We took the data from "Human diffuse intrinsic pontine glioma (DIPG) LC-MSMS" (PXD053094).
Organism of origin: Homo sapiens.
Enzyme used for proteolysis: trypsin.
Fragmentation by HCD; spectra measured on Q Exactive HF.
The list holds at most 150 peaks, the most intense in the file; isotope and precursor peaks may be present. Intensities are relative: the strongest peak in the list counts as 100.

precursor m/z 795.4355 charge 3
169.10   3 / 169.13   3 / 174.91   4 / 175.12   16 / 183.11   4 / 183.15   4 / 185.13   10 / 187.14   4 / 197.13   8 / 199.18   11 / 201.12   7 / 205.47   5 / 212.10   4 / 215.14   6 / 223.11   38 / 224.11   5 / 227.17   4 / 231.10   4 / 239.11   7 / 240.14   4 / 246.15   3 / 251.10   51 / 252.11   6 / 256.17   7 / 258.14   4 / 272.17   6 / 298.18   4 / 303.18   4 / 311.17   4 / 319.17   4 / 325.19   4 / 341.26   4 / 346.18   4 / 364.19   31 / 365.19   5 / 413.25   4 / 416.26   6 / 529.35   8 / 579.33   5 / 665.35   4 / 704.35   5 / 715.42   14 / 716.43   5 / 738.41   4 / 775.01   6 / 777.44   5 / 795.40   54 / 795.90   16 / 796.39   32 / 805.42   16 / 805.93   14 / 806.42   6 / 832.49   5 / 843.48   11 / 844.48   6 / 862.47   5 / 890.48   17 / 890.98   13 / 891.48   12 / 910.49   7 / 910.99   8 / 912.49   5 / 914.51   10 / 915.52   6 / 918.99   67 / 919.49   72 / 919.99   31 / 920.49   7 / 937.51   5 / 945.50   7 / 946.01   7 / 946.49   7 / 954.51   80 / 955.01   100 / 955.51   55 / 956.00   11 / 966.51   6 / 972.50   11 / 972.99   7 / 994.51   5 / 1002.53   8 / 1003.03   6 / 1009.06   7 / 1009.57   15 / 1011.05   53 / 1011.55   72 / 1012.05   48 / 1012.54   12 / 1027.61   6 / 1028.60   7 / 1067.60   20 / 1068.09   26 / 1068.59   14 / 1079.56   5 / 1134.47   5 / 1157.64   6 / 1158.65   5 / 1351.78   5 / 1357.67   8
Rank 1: SYIIAGGLGGFGLELAQWLIQR + a sodium ion in place of a proton (+21.982 Da) (site open) (good)
Protein match: Fatty acid synthase (FASN, P49327)
Taxon: Homo sapiens
Precursor neutral mass: 2383.285 Da
Fragment annotation:
175.12: y1
185.13: internal IA
199.18: internal II-28
223.11: a2
224.11: a2 M+1
227.17: internal II
251.10: b2
252.11: b2 M+1
303.18: y2
346.18: b3-18
364.19: b3
365.19: b3 M+1
416.26: y3
529.35: y4
715.42: y5
805.42: y14(2+)
805.93: y14(2+) M+1
843.48: y6
844.48: y6 M+1
890.48: y16(2+)
890.98: y16(2+) M+1
891.48: y16(2+) M+2
910.49: y17-17(2+)
910.99: y17-17(2+) M+1
914.51: y7
915.52: y7 M+1
918.99: y17(2+)
919.49: y17(2+) M+1
919.99: y17(2+) M+2
920.49: y17(2+) M+3
945.50: y18-18(2+)
946.01: y18-18(2+) M+1
954.51: y18(2+)
955.01: y18(2+) M+1
955.51: y18(2+) M+2
956.00: y18(2+) M+3
1002.53: y19-17(2+)
1003.03: y19-17(2+) M+1
1011.05: y19(2+)
1011.55: y19(2+) M+1
1012.05: y19(2+) M+2
1027.61: y8
1067.60: y20(2+)
1357.67: b14